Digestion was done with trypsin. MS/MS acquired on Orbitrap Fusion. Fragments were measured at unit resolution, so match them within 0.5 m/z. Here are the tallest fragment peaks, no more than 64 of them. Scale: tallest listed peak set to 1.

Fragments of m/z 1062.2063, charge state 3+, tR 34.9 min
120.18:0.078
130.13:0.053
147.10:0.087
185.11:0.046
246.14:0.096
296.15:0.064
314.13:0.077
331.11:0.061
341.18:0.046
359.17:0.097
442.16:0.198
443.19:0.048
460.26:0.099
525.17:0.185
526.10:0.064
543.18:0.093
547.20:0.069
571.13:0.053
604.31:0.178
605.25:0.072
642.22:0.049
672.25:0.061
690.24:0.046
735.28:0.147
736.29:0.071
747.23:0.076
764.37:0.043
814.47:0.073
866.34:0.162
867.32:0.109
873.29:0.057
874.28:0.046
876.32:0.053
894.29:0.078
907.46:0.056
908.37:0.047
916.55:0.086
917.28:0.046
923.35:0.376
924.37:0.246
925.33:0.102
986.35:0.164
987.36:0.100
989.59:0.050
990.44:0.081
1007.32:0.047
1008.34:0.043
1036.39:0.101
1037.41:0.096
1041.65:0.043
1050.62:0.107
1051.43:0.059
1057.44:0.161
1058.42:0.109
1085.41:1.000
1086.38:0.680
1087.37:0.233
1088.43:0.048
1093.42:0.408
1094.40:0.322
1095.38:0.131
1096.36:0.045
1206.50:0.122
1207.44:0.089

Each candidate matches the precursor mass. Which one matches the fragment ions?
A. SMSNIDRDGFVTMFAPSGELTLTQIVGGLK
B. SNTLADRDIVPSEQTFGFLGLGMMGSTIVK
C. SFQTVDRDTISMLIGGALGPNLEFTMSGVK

Candidate B: SNTLADRDIVPSEQTFGFLGLGMMGSTIVK.

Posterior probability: 0.99
Assigned peaks:
1085.41  b10
1086.38  b10 isotope
1093.42  y11
923.35  y9
1094.40  y11 isotope
924.37  y9 isotope
442.16  y4-H2O
604.31  y6
986.35  b9
866.34  y8
1057.44  a10
735.28  y7
1206.50  y12
867.32  y8 isotope
1050.62  y20 2+
1036.39  y10
987.36  b9 isotope
460.26  y4
359.17  y3
246.14  y2
543.18  b10 2+
1207.44  y12 isotope
147.10  y1
916.55  b17 2+
990.44  b18 2+
814.47  b15 2+
605.25  y6 isotope
736.29  y7 isotope
547.20  y5
873.29  b8
907.46  b17-H2O 2+
341.18  y3-H2O